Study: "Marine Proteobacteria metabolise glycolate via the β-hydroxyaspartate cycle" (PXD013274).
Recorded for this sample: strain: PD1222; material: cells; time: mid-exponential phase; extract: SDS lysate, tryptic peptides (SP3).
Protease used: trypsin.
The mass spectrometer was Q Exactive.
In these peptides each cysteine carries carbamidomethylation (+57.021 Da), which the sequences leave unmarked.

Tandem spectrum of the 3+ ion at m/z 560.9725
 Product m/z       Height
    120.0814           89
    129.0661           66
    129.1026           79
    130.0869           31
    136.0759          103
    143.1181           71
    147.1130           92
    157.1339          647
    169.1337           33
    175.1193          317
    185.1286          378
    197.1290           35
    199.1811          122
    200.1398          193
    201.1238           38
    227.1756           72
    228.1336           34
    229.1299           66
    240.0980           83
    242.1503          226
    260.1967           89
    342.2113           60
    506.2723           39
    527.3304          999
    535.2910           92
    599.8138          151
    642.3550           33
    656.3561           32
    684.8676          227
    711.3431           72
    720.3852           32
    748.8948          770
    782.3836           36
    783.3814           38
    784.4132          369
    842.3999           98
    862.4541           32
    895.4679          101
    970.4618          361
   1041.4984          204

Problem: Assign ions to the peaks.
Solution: {"y1 +R": 175.1193, "y5": 527.3304, "y6 +D": 642.3550, "y10 2+": 535.2910, "y11 2+ +E": 599.8138, "y12 2+ +I": 656.3561, "y13 2+ +G": 684.8676, "y14 2+ +A": 720.3852, "y15 2+ +G": 748.8948, "y16 2+ +A": 784.4132, "b2 +LA": 185.1286, "b3 +G": 242.1503, "y2-NH3": 229.1299, "y3-NH3": 342.2113, "y8-H2O": 895.4679, "a2": 157.1339, "int AG": 129.0661}

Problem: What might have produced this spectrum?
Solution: LAGAGIEVGRDDPALAR
Posterior probability: 0.99

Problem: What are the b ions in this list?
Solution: b2 and b3.

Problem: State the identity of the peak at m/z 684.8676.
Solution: The peak at m/z 684.8676 is assigned to y13 2+, which represents the last 13 residues (GIEVGRDDPALAR), charge 2+.

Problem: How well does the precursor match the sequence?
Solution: Calculated m/z: 560.9724; error: +0.1 ppm.

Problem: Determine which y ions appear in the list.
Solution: y1, y5, y6, y10, y11, y12, y13, y14, y15 and y16.